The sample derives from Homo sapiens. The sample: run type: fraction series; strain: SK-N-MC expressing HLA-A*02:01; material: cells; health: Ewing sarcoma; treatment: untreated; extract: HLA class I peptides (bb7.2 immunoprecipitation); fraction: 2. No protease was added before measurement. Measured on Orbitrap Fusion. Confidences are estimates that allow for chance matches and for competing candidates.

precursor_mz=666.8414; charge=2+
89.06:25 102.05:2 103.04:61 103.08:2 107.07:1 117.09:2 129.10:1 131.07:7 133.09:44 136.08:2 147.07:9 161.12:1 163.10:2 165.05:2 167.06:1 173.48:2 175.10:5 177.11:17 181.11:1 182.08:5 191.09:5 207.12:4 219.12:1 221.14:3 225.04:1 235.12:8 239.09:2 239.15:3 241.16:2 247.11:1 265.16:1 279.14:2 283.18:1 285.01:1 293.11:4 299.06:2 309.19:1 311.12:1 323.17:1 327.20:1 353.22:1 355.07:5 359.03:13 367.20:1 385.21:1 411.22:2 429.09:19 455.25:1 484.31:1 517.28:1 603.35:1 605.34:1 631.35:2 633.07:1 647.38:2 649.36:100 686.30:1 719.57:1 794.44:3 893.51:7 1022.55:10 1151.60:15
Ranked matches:
#1 KLLEYFVEEY	90%
Elemental formula: C65H93N11O19
Monoisotopic mass: 1331.6649 Da
Share of listed intensity explained: 13%
Bonds covered: 6 of 9
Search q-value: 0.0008
Observed mass: 1331.668 Da
Marked peaks: 182.08 [y1], 311.12 [y2], 686.30 [y5], 484.31 [b4], 647.38 [b5], 794.44 [b6], 893.51 [b7], 1022.55 [b8], 1151.60 [b9], 293.11 [y2-H2O], 102.05 [Imm-E], 136.08 [Imm-Y]